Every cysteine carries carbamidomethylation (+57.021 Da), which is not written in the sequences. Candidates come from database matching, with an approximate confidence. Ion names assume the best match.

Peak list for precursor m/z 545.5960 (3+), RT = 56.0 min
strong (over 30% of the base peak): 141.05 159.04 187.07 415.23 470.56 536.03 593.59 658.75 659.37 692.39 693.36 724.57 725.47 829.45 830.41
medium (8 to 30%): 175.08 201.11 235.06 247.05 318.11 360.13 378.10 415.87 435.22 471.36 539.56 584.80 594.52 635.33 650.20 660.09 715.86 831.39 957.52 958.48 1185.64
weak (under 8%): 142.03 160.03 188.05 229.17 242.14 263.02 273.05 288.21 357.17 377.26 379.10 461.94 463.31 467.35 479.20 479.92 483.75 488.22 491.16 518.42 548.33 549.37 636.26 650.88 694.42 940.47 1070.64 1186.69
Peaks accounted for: 724.57 y12(2+), 593.59 y10(2+), 829.45 y7, 187.07 b2, 692.39 y6, 658.75 y11(2+), 159.04 a2, 830.41 y7+i, 415.23 y7(2+), 693.36 y6+i, 536.03 y9(2+), 957.52 y8, 175.08 y1, 958.48 y8+i, 584.80 y10-17(2+) or y10-18(2+), 635.33 y5, 318.11 b3, 1185.64 y10, 539.56 parent-18(3+), 435.22 y3, 1186.69 y10+i, 548.33 y4, 479.20 y8(2+), 288.21 y2, 636.26 y5+i, 1070.64 y9, 940.47 y8-17, 491.16 b9-18(2+)
Putative peptide: GEMMDLQHGSLFLR isolated at M+1
Match probability: 0.75
Other candidates: GEMMDLQ(+0.98)HGSLFLR (confidence 0.10); another sequence or form (confidence 0.15)
The 1 Da shift has two readings: isotope or deamidation.
Neutral mass: 1633.766 Da (M+1 peak)

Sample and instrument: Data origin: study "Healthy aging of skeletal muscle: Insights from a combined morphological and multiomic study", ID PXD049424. Sample: Homo sapiens. The sample: material: skeletal muscle biopsy; clinical group: healthy (no neuromuscular disorder); extract: whole tissue protein lysate, tryptic digest. Protein digestion was performed with trypsin. MS/MS on Orbitrap Fusion Lumos, fragmentation by HCD. Low-resolution MS/MS; allow 0.5 m/z on fragment masses.